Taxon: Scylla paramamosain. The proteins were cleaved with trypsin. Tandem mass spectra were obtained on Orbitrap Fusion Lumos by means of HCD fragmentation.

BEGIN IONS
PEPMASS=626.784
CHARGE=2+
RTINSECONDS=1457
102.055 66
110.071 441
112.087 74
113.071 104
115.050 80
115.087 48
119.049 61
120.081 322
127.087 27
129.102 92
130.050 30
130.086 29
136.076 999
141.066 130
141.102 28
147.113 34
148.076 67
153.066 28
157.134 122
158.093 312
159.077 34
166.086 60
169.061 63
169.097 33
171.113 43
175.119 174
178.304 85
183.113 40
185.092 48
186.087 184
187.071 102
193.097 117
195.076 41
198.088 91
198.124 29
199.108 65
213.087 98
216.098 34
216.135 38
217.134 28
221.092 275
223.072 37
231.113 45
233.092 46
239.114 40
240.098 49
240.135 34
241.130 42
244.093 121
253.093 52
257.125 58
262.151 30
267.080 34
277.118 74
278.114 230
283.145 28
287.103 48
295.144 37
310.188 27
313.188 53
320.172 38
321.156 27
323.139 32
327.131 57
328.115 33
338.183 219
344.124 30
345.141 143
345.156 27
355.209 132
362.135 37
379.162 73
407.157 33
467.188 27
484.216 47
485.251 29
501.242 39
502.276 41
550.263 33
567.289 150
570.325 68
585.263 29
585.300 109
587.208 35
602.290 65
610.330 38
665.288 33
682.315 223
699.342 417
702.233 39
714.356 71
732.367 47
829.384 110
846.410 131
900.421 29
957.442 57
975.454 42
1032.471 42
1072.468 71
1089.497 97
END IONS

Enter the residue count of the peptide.
Its length is 11 residues.

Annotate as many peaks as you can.
102.06 -> E immonium; 112.09 -> R-NH3 immonium; 115.05 -> y1-H2O; 120.08 -> F immonium; 136.08 -> Y immonium; 159.08 -> int GE-CO; 169.06 -> int GE-H2O; 171.11 -> int PT-CO; 185.09 -> int PD-CO; 187.07 -> int GE; 193.10 -> a2; 199.11 -> int PT; 213.09 -> int PD; 221.09 -> b2; 244.09 -> int GGE; 277.12 -> int EF; 278.11 -> b3; 327.13 -> y3-H2O; 328.12 -> y3-NH3; 345.14 -> y3; 355.21 -> int PTR; 379.16 -> a4; 407.16 -> b4; 484.22 -> y4-NH3; 501.24 -> y4; 502.28 -> int FPTR; 567.29 -> int PTRPD; 585.26 -> y5-NH3; 602.29 -> y5; 682.32 -> y6-NH3; 699.34 -> y6; 829.38 -> y7-NH3; 846.41 -> y7; 957.44 -> y8-H2O; 975.45 -> y8; 1032.47 -> y9; 1072.47 -> y10-NH3; 1089.50 -> y10

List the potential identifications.
* YGGEFPTRPDN (0.99)

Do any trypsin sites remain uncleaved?
None were missed.

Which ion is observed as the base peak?
That peak, m/z 136.076, is Y immonium: the immonium ion of tyrosine.

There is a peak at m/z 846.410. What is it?
For m/z 846.410, the assignment is y7: the last 7 residues (FPTRPDN), charge 1+.